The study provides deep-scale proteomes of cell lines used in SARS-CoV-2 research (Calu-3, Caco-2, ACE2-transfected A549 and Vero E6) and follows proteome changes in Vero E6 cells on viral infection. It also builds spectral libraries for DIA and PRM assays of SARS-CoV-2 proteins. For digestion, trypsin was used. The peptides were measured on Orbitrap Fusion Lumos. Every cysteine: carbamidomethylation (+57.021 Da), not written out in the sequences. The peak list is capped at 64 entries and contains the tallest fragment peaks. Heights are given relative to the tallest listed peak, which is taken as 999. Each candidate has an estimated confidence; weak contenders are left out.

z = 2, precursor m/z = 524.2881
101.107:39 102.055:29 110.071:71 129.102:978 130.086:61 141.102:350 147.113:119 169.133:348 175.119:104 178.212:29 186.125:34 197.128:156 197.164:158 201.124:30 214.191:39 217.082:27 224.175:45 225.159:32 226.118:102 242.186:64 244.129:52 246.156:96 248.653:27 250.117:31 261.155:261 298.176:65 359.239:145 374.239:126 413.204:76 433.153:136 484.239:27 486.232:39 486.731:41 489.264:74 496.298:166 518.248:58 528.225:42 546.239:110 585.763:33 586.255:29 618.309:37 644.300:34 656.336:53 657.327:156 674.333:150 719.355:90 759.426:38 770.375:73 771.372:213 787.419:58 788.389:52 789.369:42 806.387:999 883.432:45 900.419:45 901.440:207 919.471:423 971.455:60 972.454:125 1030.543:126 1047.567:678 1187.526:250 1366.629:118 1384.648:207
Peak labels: 147.11 y1 +K, 261.16 y2 +N, 374.24 y3 +I, 489.26 y4 +D, 618.31 y5 +E, 719.36 y6 +T, 806.39 y7 +S, 919.47 y8 +I, 242.19 b2 +KI, 674.33 b6, 787.42 b7 +I, 129.10 y1-H2O, 130.09 y1-NH3, 244.13 y2-NH3, 224.18 b2-H2O, 225.16 b2-NH3, 101.11 a1, 214.19 a2, 759.43 a7, 1047.57 p, 433.15 internal STED, 102.06 imm E
Peptide candidates:
1. KISTEDINK, probability 0.99
Modifications: none
Elemental formula: C44H78N12O17
Calculated mass: 1046.5608 Da
Share of listed intensity explained: 52%
Measured neutral mass: 1046.562 Da
Order not shown by the fragments: none